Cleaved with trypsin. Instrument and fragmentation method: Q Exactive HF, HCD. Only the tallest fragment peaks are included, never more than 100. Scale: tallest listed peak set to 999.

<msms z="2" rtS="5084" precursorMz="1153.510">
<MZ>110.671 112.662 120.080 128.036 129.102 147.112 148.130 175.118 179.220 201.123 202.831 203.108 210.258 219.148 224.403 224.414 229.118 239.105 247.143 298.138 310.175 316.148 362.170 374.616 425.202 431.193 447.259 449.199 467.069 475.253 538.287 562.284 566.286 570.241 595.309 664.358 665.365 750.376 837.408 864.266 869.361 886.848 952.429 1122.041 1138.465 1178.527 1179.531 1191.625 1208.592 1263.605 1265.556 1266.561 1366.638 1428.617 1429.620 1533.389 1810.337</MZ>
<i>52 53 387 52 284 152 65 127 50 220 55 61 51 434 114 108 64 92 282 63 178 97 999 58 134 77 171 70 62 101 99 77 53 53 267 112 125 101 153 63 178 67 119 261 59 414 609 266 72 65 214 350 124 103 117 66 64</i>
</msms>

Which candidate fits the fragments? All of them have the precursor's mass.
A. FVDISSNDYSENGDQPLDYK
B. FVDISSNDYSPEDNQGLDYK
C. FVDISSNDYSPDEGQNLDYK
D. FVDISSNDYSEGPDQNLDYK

Selected: B, FVDISSNDYSPEDNQGLDYK. Matched b and y ion counts: 11 for A, 14 for B, 12 for C and 11 for D.

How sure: 99%
Peak identities: y1 147.112, y2 310.175, y3 425.202, y4 538.287, y5 595.309, y7 837.408, y8 952.429, y10 1178.527, y11 1265.556, y12 1428.617, b2 247.143, b3 362.170, b4 475.253, b5 562.284, y1-18 129.102, a2 219.148, a4 447.259, int. IS 201.123, int. DI 229.118, int. DIS-18 298.138, int. DIS 316.148, int. GLDY 449.199, Imm-F 120.080, y12 M+1 1429.620